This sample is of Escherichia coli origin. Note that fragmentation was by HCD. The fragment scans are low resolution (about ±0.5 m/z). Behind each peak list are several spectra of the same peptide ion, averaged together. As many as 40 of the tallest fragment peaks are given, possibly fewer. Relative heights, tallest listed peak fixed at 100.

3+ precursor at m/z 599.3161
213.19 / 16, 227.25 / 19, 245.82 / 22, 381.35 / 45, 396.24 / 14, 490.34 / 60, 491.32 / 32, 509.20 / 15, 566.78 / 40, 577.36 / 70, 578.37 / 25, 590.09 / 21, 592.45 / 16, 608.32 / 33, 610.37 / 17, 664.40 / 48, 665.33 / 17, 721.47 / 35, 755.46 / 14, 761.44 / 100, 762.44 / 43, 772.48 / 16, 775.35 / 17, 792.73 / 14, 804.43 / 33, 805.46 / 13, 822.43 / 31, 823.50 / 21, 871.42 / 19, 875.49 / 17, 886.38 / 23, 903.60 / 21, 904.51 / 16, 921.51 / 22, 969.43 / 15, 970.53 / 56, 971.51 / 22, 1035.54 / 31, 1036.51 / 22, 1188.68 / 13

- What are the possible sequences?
  VIEEHITVNPSSPAFR
ID confidence: confident, 99%

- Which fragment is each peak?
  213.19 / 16 b2, 227.25 / 19 ?, 245.82 / 22 y4²⁺, 381.35 / 45 y7²⁺, 396.24 / 14 ?, 490.34 / 60 y4, 491.32 / 32 ?, 509.20 / 15 ?, 566.78 / 40 b10²⁺, 577.36 / 70 y5, 578.37 / 25 y5 isotope, 590.09 / 21 ?, 592.45 / 16 ?, 608.32 / 33 b5, 610.37 / 17 b11²⁺, 664.40 / 48 y6, 665.33 / 17 y6 isotope, 721.47 / 35 b6, 755.46 / 14 ?, 761.44 / 100 y7, 762.44 / 43 y7 isotope, 772.48 / 16 ?, 775.35 / 17 ?, 792.73 / 14 y14²⁺, 804.43 / 33 b7-H2O, 805.46 / 13 b7-H2O isotope, 822.43 / 31 b7, 823.50 / 21 b7 isotope, 871.42 / 19 ?, 875.49 / 17 y8, 886.38 / 23 ?, 903.60 / 21 b8-H2O, 904.51 / 16 ?, 921.51 / 22 b8, 969.43 / 15 ?, 970.53 / 56 ?, 971.51 / 22 ?, 1035.54 / 31 b9, 1036.51 / 22 b9 isotope, 1188.68 / 13 y11

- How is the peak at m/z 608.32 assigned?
  Peak m/z 608.32 -> b5: the first 5 residues (VIEEH), charge 1+.

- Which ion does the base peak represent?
  What appears at m/z 761.44 is y7, namely the last 7 residues (PSSPAFR), charge 1+.